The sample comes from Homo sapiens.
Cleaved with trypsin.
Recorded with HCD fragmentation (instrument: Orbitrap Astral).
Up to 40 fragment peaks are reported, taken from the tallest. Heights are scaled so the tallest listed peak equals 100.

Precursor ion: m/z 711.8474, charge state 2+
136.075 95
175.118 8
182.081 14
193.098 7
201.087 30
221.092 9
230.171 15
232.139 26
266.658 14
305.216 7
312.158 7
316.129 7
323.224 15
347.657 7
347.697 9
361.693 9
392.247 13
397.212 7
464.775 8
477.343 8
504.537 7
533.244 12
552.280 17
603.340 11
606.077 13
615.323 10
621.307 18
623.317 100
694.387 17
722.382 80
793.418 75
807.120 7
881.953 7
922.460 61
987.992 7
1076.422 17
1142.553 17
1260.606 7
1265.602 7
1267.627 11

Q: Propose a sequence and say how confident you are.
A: [TMTpro]-SC[Carbamidomethyl]AVAEYGVY
Reliability: very strong

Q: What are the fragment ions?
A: 182.081 = y1; 392.247 = b1; 552.280 = b2; 623.317 = b3; 722.382 = b4; 793.418 = b5; 922.460 = b6; 1142.553 = b8; 694.387 = a4; 193.098 = internal YG-CO; 201.087 = internal AE; 221.092 = internal YG; 136.075 = immonium Y; 305.216 = intact tag